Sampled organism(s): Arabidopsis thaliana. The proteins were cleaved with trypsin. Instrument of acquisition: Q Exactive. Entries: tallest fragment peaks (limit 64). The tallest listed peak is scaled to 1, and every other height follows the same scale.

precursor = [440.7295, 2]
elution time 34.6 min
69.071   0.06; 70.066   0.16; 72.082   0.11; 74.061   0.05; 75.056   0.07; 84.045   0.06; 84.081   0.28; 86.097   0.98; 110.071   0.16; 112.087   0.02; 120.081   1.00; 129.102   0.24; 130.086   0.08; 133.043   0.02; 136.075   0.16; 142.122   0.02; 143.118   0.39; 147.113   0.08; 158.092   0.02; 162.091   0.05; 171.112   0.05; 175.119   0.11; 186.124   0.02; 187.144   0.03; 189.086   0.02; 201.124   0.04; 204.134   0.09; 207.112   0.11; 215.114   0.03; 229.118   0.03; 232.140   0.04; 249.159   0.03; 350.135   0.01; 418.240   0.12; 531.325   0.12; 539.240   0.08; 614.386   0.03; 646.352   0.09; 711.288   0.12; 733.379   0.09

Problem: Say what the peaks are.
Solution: 72.08 = immonium V; 86.10 = immonium L/I; 112.09 = immonium R-NH3; 120.08 = immonium F; 158.09 = y1-NH3; 175.12 = y1; 201.12 = internal IS; 207.11 = a2; 215.11 = y2-NH3; 229.12 = internal DI; 232.14 = y2; 350.14 = b3; 418.24 = y4; 531.33 = y5; 646.35 = y6; 733.38 = y7

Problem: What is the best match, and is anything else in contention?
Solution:
  FSDISVGR [99%]